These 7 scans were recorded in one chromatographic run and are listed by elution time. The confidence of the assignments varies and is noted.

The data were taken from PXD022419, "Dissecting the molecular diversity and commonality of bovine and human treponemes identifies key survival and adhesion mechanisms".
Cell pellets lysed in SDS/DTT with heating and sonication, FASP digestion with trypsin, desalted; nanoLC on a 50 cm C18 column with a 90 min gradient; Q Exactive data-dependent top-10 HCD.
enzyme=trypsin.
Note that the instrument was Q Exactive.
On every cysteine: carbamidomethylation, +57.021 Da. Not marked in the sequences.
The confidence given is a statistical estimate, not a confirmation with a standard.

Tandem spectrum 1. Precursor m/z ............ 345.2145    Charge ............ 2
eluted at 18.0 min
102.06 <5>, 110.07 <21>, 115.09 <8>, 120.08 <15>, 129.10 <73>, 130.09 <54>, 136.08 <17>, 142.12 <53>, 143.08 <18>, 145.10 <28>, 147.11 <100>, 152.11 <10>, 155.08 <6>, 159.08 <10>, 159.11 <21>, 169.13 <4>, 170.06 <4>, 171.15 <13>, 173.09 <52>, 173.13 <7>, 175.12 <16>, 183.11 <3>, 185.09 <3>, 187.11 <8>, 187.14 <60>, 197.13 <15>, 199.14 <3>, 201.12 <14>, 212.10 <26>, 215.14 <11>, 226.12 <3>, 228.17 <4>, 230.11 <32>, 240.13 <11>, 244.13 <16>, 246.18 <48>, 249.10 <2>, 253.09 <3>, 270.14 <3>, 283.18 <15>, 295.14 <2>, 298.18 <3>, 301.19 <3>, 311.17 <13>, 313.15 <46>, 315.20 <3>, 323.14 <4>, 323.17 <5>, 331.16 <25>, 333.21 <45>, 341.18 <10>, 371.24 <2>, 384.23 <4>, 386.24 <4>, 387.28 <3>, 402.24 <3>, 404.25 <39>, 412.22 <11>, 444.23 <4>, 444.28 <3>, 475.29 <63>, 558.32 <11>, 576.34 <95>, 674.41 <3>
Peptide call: ITAASVK - 98%
Calculated mass: 688.4119 Da | Backbone bonds with an ion: 6 of 6 | Protein match: Aromatic amino acid beta-eliminating lyase/threonine aldolase domain-containing protein (HMPREF9195_01468, A0AA87NLP8) | Location: 117-123 | Order not shown by the fragments: none
Peak assignments:
m/z 115.09: int AA-CO
m/z 129.10: y_1-H2O
m/z 130.09: y_1-NH3
m/z 143.08: int AA
m/z 145.10: int TA-CO
m/z 147.11: y_1
m/z 155.08: int TA-H2O
m/z 159.08: int AS
m/z 159.11: int SV-CO
m/z 173.09: int TA
m/z 187.11: int SV
m/z 187.14: a_2
m/z 197.13: b_2-H2O
m/z 212.10: int AAS-H2O
m/z 215.14: b_2
m/z 226.12: int TAA-H2O
m/z 228.17: y_2-H2O
m/z 230.11: int AAS
m/z 244.13: int TAA
m/z 246.18: y_2
m/z 315.20: y_3-H2O
m/z 331.16: int TAAS
m/z 333.21: y_3
m/z 386.24: y_4-H2O
m/z 404.25: y_4
m/z 475.29: y_5
m/z 558.32: y_6-H2O
m/z 576.34: y_6

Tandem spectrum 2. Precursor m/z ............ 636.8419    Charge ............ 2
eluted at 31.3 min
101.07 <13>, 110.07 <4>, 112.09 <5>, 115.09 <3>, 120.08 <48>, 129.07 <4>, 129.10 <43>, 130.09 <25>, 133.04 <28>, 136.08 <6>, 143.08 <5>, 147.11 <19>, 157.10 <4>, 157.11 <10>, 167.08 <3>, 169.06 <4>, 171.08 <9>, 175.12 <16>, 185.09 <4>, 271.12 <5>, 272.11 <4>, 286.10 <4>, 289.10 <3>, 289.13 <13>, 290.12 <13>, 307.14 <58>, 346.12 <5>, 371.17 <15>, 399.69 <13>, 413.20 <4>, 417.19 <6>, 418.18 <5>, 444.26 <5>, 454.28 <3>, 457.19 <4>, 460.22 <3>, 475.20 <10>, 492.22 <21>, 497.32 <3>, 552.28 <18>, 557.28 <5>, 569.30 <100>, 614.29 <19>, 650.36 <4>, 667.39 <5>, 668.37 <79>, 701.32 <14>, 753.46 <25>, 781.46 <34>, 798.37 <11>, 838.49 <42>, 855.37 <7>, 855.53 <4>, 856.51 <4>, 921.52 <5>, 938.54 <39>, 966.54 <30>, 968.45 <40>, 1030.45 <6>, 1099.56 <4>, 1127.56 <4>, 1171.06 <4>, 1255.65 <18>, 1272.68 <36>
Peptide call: no reliable match

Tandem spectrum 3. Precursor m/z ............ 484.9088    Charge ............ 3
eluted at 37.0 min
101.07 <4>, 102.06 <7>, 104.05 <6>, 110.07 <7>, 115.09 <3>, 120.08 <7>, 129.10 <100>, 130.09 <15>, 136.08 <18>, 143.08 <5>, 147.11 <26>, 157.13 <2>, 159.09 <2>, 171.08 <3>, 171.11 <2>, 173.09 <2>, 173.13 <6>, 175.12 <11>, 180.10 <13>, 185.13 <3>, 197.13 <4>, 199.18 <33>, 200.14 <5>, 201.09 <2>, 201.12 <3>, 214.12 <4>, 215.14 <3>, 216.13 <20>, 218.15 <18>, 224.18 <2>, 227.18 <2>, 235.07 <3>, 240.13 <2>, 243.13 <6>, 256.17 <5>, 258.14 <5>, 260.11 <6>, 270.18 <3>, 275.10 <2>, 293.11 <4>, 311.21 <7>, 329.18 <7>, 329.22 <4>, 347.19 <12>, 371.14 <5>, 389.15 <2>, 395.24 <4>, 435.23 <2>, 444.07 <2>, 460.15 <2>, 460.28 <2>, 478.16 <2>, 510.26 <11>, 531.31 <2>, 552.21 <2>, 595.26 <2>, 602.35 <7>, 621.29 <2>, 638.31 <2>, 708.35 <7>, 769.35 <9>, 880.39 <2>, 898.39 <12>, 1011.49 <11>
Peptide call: unassigned

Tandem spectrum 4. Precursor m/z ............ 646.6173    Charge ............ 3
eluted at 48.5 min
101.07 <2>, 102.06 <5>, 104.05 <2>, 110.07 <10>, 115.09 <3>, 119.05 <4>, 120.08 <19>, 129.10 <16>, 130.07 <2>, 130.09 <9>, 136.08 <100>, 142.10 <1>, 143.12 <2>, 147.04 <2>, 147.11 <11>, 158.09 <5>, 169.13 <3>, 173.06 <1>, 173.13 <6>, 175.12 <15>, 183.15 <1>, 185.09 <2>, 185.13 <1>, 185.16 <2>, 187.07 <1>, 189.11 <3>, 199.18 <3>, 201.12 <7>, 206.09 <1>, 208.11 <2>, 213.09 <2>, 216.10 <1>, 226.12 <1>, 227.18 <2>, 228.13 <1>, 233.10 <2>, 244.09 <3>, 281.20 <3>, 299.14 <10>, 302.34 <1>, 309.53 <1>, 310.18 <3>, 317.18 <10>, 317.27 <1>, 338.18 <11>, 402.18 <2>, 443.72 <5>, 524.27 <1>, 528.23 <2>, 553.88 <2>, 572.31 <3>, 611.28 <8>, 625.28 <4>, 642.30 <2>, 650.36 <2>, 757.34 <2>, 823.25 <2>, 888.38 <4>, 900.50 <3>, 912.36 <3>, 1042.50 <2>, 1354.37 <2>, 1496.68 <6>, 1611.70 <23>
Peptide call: YYDEWLRGEDGSEYR - 85%; else something unlisted - 15%
Calculated mass: 1936.8228 Da | Backbone bonds with an ion: 6 of 14 | Protein match: Penicillin-binding protein 2 (HMPREF9195_02178, A0AA87NNA6) | Location: 202-216 | Order not shown by the fragments: E4-R7, G8-D10, G11-E13
Peak assignments:
m/z 102.06: imm(E)
m/z 136.08: imm(Y)
m/z 158.09: y_1-NH3
m/z 175.12: y_1
m/z 187.07: int GE
m/z 299.14: a_2
m/z 338.18: y_2
m/z 611.28: y_5
m/z 912.36: y_8
m/z 1496.68: y_12
m/z 1611.70: y_13

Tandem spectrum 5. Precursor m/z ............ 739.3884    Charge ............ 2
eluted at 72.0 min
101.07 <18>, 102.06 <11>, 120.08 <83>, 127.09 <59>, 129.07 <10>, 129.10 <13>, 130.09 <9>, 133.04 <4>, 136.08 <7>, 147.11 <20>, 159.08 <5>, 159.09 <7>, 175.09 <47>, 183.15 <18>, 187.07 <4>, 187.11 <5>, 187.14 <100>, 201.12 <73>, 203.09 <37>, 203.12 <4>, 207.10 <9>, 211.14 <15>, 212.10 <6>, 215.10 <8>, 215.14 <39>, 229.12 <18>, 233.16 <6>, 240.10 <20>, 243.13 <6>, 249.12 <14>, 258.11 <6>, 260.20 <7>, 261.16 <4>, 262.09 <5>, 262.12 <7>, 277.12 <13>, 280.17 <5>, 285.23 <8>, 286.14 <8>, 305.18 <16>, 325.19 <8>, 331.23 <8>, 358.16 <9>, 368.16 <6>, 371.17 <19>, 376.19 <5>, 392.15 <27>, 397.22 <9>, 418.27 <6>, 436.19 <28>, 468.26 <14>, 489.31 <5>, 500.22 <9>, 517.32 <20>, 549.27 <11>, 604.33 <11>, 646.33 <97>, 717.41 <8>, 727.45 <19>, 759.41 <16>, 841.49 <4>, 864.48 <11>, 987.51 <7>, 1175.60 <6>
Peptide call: TLFEDLLPLCEK - 90%
Calculated mass: 1476.7534 Da | Backbone bonds with an ion: 7 of 11 | Protein match: Uncharacterized protein (HMPREF9195_00763, A0AA87TFE8) | Location: 384-395 | Order not shown by the fragments: T1-L2, F3-E4, D5-L6, C10-E11
Peak assignments:
m/z 102.06: imm(E)
m/z 120.08: imm(F)
m/z 129.10: y_1-H2O
m/z 130.09: y_1-NH3
m/z 133.04: imm(C(cam))
m/z 147.11: y_1
m/z 187.14: a_2
m/z 215.14: b_2
m/z 358.16: int EDL
m/z 371.17: int PLC
m/z 392.15: int FED
m/z 436.19: y_3
m/z 500.22: int PLCE
m/z 549.27: y_4
m/z 646.33: y_5
m/z 759.41: y_6
m/z 987.51: y_8

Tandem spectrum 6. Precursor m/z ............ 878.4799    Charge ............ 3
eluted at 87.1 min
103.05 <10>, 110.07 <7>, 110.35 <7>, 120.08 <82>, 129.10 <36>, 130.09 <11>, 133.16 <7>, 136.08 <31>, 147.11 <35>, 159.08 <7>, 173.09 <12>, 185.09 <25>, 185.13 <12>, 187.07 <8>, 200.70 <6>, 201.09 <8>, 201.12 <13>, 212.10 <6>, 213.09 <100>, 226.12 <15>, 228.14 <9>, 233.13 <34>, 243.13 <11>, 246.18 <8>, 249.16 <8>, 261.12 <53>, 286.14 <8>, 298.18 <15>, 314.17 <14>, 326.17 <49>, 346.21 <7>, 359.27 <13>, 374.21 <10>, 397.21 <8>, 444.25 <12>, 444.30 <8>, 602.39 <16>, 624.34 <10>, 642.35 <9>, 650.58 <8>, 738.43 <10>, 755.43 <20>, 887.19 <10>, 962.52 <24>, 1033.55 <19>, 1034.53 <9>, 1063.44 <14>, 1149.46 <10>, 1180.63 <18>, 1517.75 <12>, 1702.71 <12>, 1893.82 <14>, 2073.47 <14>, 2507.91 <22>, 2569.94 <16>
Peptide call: TALEAVGLPYIPDIFAGSTDGSVLVK - 90%
Calculated mass: 2632.4000 Da | Backbone bonds with an ion: 10 of 25 | Protein match: ArgE/DapE family peptidase (HMPREF9195_00564, A0AA87NTJ9) | Location: 320-345 | Order not shown by the fragments: T1-A2, L3-G7, P9-I14, G17-D20, G21-V23
Peak assignments:
m/z 120.08: imm(F)
m/z 129.10: y_1-H2O
m/z 130.09: y_1-NH3
m/z 136.08: imm(Y)
m/z 147.11: y_1
m/z 173.09: b_2
m/z 228.14: int AVG
m/z 246.18: y_2
m/z 314.17: int ALE
m/z 326.17: int IPD
m/z 359.27: y_3
m/z 374.21: int LPY
m/z 397.21: b_4-H2O
m/z 444.25: y_9-H2O^2
m/z 602.39: y_6
m/z 624.34: b_7-H2O
m/z 642.35: b_7
m/z 755.43: b_8
m/z 962.52: y_10
m/z 1033.55: y_11
m/z 1180.63: y_12

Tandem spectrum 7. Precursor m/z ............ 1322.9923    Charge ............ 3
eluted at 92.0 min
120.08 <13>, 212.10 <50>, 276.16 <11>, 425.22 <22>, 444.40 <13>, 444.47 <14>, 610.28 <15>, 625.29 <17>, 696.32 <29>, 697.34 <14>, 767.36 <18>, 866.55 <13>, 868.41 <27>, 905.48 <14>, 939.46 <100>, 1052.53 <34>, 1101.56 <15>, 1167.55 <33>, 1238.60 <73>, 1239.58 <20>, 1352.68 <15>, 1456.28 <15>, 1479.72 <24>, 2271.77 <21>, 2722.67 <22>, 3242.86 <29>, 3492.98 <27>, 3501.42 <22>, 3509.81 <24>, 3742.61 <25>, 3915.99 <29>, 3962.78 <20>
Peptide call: none found
Some peaks fit a peptide that may have been co-isolated: STEWGTNGVLIFSDSAVIPNPTAEQLADIATAAAESYR (3+, m/z 1322.66): y_3 425.22, y_5 625.29, y_7 767.36, y_8 868.41, y_9 939.46, y_10 1052.53, y_12 1238.60